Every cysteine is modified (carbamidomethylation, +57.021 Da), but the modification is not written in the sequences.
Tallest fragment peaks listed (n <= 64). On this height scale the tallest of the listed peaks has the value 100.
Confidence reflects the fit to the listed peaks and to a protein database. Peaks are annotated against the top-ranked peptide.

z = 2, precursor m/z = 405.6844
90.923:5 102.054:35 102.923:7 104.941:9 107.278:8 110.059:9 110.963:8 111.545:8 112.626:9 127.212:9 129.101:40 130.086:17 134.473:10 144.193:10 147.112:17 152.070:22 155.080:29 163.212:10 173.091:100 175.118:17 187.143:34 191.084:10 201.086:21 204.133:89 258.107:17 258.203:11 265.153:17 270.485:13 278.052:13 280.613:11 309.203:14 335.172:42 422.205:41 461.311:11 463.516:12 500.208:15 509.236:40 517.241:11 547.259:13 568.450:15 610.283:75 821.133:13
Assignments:
147.11  y1
204.13  y2
335.17  y3
422.21  y4
509.24  y5
610.28  y6
201.09  b2
129.10  y1-H2O
130.09  y1-NH3
173.09  a2
102.05  imm E
Peptide call: AETSSMGK (confident, 99%)
Precursor mass error: -5.8 ppm; Matched intensity: 56%; Bond coverage: 6 of 7; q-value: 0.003; Neutral mass: 809.354 Da; Termini: one end was not made by the enzyme; Residues whose order the peaks leave open: A1-E2

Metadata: The protein sample was treated with trypsin for digestion. Mass spectrometer: Orbitrap Fusion Lumos. Fragmentation method: HCD.